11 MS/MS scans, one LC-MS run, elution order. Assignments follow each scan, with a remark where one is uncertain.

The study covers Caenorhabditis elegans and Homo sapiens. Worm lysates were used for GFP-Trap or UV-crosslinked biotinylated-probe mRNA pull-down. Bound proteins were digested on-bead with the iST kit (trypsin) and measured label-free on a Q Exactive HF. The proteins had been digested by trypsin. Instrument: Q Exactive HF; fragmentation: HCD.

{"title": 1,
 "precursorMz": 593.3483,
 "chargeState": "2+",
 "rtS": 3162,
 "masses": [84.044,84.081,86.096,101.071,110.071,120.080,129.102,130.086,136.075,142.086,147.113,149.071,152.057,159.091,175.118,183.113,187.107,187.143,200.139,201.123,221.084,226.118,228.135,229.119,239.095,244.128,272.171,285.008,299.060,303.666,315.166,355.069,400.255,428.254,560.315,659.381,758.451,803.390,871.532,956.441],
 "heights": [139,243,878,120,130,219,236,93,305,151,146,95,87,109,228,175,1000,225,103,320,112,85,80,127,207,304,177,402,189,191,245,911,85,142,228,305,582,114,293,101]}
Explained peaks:
y1: 175.118
y5: 560.315
y6: 659.381
y7: 758.451
y8: 871.532
b3: 315.166
b4: 428.254
a2: 101.071
a4: 400.255
imm(L/I): 86.096
Sequences that fit:
1) AGK[Carboxymethyl]IVVNLTGR	70%

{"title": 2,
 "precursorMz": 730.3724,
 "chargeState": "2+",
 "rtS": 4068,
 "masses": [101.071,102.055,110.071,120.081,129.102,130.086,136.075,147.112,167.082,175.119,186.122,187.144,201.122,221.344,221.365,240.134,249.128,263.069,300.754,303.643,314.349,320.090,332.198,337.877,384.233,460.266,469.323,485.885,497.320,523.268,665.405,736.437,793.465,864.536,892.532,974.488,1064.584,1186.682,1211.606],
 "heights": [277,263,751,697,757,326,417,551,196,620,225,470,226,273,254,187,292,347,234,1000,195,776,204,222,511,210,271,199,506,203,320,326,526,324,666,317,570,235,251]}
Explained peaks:
y2: 249.128
b3: 384.233
b4: 497.320
b6: 665.405
b7: 736.437
b8: 793.465
b9: 892.532
b11: 1064.584
b12: 1211.606
a4: 469.323
a9: 864.536
int. PAA: 240.134
int. GDM[Oxidation]: 320.090
Sequences that fit:
1) LNRLPAAGVGDM[Oxidation]VM	99%

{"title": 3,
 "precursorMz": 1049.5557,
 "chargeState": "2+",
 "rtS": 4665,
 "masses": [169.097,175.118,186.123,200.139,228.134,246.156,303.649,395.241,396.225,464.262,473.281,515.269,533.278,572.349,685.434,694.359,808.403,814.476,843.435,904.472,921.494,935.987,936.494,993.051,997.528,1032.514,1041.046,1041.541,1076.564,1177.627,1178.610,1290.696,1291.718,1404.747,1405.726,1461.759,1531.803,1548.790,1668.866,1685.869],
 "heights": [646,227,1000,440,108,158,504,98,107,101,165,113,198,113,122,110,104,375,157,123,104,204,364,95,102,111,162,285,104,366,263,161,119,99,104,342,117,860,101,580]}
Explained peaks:
y1: 175.118
y2: 246.156
y4: 473.281
y5: 572.349
y6: 685.434
y7: 814.476
y9: 1076.564
y10: 1177.627
y11: 1290.696
y12: 1404.747
y13: 1461.759
y14: 1548.790
y15: 1685.869
y15++: 843.435
y16++: 935.987
b2: 228.134
b6: 694.359
b7: 808.403
b8: 921.494
b3-H2O: 395.241
b3-NH3: 396.225
b4-NH3: 533.278
b8-NH3: 904.472
a2: 200.139
precursor-NH3++: 1041.046
y16++ M+1: 936.494
precursor-NH3++ M+1: 1041.541
Sequences that fit:
1) NIK[Carbamidomethyl]HSGNITFDEIVNIAR	90%

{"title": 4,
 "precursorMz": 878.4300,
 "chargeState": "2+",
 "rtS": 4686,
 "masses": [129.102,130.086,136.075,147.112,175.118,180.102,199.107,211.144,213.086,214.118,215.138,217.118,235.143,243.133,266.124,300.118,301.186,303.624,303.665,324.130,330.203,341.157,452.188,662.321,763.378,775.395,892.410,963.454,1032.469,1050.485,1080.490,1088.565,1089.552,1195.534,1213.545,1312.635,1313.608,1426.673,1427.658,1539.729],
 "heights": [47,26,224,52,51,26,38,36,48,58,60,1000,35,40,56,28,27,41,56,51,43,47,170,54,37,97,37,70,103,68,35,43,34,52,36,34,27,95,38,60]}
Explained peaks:
y2: 217.118
y3: 330.203
b3: 324.130
b4: 452.188
b6: 662.321
b7: 763.378
b8: 892.410
b9: 963.454
b10: 1050.485
b11: 1213.545
b12: 1312.635
b13: 1426.673
b14: 1539.729
y2-H2O: 199.107
y7-H2O: 775.395
b10-H2O: 1032.469
b11-H2O: 1195.534
int. PL: 211.144
int. VN: 214.118
int. LT: 215.138
int. HQ: 266.124
imm(Y): 136.075
Sequences that fit:
1) ADHQPLTEASYVNLPT	99%

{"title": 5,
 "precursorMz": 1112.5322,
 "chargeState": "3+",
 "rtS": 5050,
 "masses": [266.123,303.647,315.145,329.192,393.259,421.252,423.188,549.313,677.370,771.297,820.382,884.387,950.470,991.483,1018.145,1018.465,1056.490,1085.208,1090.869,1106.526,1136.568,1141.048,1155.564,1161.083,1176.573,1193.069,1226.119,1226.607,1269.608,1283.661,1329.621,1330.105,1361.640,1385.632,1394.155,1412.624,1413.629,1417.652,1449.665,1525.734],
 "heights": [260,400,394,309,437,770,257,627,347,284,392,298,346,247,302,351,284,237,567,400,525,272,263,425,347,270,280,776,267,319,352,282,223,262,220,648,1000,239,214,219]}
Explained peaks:
y3: 423.188
y6: 771.297
y7: 884.387
y20++: 1193.069
y23++: 1329.621
b4: 421.252
b5: 549.313
b6: 677.370
b9: 950.470
b14: 1525.734
b20++: 1141.048
b21++: 1176.573
b22++: 1226.119
y7-CH4SO: 820.382
a4: 393.259
precursor-CH4SO+++: 1090.869
precursor-NH3+++: 1106.526
Sequences that fit:
1) LGLHQQGSEPSYLDRTEQLQAVLC[Carbamidomethyl]STM[Oxidation]EK isolated at M+1	90%

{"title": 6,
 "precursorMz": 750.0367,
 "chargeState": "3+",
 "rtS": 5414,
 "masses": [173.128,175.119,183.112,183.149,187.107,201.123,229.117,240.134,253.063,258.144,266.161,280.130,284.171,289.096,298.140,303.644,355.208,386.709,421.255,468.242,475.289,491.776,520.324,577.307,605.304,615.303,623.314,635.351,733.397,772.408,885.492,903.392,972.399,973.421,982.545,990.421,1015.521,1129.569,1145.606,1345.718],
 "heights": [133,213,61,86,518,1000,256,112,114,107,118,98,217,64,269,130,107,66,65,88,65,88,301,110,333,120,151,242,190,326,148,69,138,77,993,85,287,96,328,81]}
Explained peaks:
y1: 175.119
y3: 421.255
y4: 520.324
y5: 635.351
y6: 772.408
y6++: 386.709
y7: 885.492
y8: 982.545
y8++: 491.776
y9: 1145.606
y11: 1345.718
b2: 229.117
b5: 615.303
b7: 903.392
b8: 990.421
b8-H2O: 972.399
a2: 201.123
int. K[Carboxymethyl]A: 258.144
int. C[Carbamidomethyl]Q: 289.096
Sequences that fit:
1) DIEK[Carboxymethyl]AC[Carbamidomethyl]QSIYPLHDVFVR	70%

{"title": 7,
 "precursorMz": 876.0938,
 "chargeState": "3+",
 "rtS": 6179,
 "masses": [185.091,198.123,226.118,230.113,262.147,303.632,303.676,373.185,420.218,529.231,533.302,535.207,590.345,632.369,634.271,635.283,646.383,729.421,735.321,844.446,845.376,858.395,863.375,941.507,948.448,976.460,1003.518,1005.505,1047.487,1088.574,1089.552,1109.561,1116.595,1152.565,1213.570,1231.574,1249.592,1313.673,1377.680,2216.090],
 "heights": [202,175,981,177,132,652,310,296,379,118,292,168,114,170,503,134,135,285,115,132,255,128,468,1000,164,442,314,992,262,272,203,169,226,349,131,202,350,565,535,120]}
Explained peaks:
y2: 262.147
y4: 420.218
y5: 533.302
y6: 646.383
y9: 1005.505
y10: 1152.565
y12: 1377.680
b5: 535.207
b6: 634.271
b7: 735.321
b8: 863.375
b9: 976.460
b10: 1047.487
b12: 1249.592
y7-CH4SO: 729.421
y8-CH4SO: 844.446
y9-CH4SO: 941.507
y10-CH4SO: 1088.574
y12-CH4SO: 1313.673
b8-H2O: 845.376
b12-H2O: 1231.574
int. PQ-CO: 198.123
int. PQ: 226.118
int. TQ: 230.113
int. PQF: 373.185
Sequences that fit:
1) GHN[Ammonia-loss]GWVTQIATTPQFPDM[Oxidation]ILSASR	70%

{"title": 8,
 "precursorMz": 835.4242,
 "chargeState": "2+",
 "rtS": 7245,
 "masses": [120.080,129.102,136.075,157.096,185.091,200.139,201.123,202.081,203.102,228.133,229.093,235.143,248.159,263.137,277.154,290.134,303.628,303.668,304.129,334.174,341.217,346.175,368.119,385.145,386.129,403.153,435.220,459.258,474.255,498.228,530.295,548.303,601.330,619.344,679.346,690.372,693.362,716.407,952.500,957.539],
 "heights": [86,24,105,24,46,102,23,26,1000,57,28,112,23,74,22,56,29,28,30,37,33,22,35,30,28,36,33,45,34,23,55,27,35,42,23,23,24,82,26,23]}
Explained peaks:
y2: 203.102
y3: 290.134
b2: 263.137
b3: 334.174
b9: 952.500
y2-H2O: 185.091
b6-H2O: 679.346
a2: 235.143
int. NS: 202.081
int. LGG: 228.133
int. GGN: 229.093
int. YL: 277.154
int. ASYL: 435.220
imm(Y): 136.075
Sequences that fit:
1) YVASYLLAALGGNSSPS	70%

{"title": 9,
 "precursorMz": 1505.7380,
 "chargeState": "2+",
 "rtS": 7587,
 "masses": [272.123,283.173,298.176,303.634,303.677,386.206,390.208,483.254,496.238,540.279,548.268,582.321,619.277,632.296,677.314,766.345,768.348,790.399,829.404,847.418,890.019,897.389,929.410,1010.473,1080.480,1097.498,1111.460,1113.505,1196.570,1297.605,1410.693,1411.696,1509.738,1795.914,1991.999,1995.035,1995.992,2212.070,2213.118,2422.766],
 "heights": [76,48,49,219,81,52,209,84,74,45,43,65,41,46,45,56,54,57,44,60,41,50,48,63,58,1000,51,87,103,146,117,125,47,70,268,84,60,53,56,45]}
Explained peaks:
y3: 390.208
y5: 619.277
y6: 766.345
y7: 929.410
y9: 1097.498
y10: 1196.570
y11: 1297.605
y12: 1410.693
y18: 1995.035
y9-NH3: 1080.480
b17-H2O: 1795.914
b19-H2O: 1991.999
int. TVP: 298.176
y12 M+1: 1411.696
Sequences that fit:
1) ETAENYLGHTAKNAVITVPAYFNDSQR isolated at M+1	90%

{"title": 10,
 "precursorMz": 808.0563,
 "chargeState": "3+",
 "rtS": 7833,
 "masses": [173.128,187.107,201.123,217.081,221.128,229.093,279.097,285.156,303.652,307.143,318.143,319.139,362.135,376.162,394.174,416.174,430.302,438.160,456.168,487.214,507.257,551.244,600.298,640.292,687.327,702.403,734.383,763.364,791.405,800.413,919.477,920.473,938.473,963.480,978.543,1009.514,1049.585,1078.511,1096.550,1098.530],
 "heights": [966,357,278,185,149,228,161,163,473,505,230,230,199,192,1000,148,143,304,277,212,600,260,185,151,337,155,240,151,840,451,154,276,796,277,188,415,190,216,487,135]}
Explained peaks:
y2: 307.143
y3: 394.174
y4: 507.257
y6: 734.383
y7: 791.405
y8: 938.473
y9: 1009.514
y10: 1096.550
b2: 201.123
b6: 687.327
b7: 800.413
b8: 963.480
b9: 1078.511
y3-H2O: 376.162
a2: 173.128
int. DT: 217.081
int. YD: 279.097
int. GNI: 285.156
int. FGN: 319.139
int. DNK[Carboxymethyl]: 416.174
int. DNK[Carboxymethyl]A: 487.214
Sequences that fit:
1) SIDNK[Carboxymethyl]ALYDTFSAFGNILSC[Carbamidomethyl]K	70%

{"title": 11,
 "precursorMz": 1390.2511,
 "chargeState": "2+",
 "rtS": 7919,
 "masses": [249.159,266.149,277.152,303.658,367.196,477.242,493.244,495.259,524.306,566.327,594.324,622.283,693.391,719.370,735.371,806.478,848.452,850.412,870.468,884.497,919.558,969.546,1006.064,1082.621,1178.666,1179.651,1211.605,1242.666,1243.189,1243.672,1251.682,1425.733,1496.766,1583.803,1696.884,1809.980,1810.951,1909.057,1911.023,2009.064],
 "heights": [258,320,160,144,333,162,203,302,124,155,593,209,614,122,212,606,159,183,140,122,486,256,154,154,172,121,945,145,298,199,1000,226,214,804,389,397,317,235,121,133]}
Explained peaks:
y4: 493.244
y5: 622.283
y6: 735.371
y7: 848.452
y10: 1211.605
y12: 1425.733
y13: 1496.766
y14: 1583.803
y15: 1696.884
y16: 1809.980
y17: 1909.057
y23++: 1251.682
b2: 277.152
b8: 870.468
b9: 969.546
b10: 1082.621
y23-H2O++: 1242.666
b11-NH3: 1178.666
a2: 249.159
int. PPA: 266.149
int. PPAT: 367.196
int. LPHE: 477.242
int. PPATQV: 594.324
int. PHEILE: 719.370
Sequences that fit:
1) YLPPATQVVLISATLPHEILEMTNK isolated at M+1	90%